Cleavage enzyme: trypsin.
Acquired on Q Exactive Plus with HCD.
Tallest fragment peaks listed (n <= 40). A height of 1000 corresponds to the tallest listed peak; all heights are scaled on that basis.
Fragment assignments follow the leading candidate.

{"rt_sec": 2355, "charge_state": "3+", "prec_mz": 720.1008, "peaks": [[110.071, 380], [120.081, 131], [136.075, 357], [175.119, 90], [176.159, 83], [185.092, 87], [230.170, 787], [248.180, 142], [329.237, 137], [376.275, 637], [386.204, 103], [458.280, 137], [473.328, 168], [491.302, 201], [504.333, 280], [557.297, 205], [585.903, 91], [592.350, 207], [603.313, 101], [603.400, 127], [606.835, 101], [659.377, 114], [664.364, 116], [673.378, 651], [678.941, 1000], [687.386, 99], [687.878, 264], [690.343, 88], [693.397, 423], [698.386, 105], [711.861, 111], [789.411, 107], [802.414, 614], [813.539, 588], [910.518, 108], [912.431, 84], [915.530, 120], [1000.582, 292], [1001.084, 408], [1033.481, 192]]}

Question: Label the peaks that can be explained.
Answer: 376.275 (y1+), 504.333 (y2+), 603.400 (y3+), 813.539 (y5+), 585.903 (y6++), 678.941 (y7++), 915.530 (y12++), 329.237 (b1+), 458.280 (b2+), 687.386 (b5+), 802.414 (b6+), 673.378 (b8++), 230.170 (intact tag)

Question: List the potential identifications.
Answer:
* (tmt)-VESAADWK(tmt)PIVQK(tmt) | 0.99

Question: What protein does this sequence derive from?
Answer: ATP-grasp domain-containing protein (E8L03_03710, A0ABX6NLV3), residues 141 to 153; the same sequence is also encoded elsewhere (other genes: 1).